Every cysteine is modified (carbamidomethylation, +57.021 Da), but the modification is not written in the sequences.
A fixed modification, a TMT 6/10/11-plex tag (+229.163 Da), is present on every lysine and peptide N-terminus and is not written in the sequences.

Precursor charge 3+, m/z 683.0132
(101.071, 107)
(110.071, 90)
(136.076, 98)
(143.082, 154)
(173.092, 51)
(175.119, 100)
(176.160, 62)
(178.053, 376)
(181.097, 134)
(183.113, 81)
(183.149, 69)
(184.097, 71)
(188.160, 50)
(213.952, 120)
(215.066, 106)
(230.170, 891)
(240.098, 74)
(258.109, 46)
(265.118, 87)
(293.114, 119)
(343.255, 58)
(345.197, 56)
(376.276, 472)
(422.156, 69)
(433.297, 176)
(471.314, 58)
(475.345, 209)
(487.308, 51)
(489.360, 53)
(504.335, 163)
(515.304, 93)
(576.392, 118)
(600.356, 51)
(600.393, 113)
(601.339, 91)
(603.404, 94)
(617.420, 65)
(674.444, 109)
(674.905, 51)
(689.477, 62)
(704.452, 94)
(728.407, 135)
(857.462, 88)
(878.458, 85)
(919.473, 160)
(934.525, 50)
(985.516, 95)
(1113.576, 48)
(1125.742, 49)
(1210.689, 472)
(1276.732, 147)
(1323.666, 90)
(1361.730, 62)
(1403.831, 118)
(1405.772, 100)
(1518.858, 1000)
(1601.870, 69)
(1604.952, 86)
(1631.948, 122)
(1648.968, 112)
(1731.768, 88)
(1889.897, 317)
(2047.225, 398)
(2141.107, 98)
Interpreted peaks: cleaved tag = 230.170 | b1 = 345.197 | y1 = 376.276 | y2 = 433.297 | b7 = 1323.666
Matches:
#1 DLKCCMGMCGK | fairly confident
PTMs: only the fixed ones; Intensity explained: 18%; Bond coverage: 4 of 10; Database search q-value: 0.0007; Source protein: Antileukoproteinase (SLPI, P03973); Protein positions: 114-124; Organism: Homo sapiens; Order not shown by the fragments: L2-G7, M8-C9

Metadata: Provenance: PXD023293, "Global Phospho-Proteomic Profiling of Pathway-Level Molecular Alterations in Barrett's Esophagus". organism=Homo sapiens. Protein digestion was performed with trypsin. Note that the instrument was Q Exactive HF-X. Note that fragments of known charge are reported as if singly charged.